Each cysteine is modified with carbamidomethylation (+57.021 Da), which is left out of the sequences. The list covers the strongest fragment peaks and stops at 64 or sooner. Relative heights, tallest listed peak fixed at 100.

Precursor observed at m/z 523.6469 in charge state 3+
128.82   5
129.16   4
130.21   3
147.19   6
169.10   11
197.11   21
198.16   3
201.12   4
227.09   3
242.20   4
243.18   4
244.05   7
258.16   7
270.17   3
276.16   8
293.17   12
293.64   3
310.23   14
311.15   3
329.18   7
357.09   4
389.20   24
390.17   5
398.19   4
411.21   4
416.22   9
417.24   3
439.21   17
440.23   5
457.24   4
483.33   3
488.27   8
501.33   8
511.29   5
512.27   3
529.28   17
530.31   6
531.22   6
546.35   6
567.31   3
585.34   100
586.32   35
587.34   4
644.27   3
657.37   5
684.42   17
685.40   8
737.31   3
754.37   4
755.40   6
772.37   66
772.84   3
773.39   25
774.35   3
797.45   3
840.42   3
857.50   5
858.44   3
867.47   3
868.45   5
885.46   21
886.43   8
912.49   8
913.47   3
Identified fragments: 147.19 is y1 +K | 276.16 is y2 +E | 389.20 is y3 +L | 488.27 is y4 +V | 585.34 is y5 +P | 293.17 is y5(2+) | 684.42 is y6 +V | 797.45 is y7 +L | 912.49 is y8 +D | 242.20 is b2 +KI | 329.18 is b3 +S | 416.22 is b4 +S | 529.28 is b5 +I | 657.37 is b6 +Q | 772.37 is b7 +D | 885.46 is b8 +L | 258.16 is y2-H2O | 567.31 is y5-H2O | 398.19 is b4-H2O | 511.29 is b5-H2O | 754.37 is b7-H2O | 867.47 is b8-H2O | 417.24 is b4 13C | 530.31 is b5 13C | 586.32 is y5 13C | 685.40 is y6 13C | 886.43 is b8 13C | 913.47 is y8 13C
Putative IDs:
1. KISSIQDLVPVLEK - 99%
PTMs: none
Calculated monoisotopic mass: 1567.9185 Da
Error: +0.2 ppm
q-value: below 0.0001
From protein: Chaperonin GroEL 1 (groEL1, Q119S1)
Species: Trichodesmium erythraeum
Order taken from the database: K1-I2

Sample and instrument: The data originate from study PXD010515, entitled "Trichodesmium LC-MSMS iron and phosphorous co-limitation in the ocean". Sample source (organism): Trichodesmium erythraeum IMS101. Digestion enzyme: trypsin. Spectrometer: Orbitrap Fusion. Fragment m/z values are accurate only to about 0.5.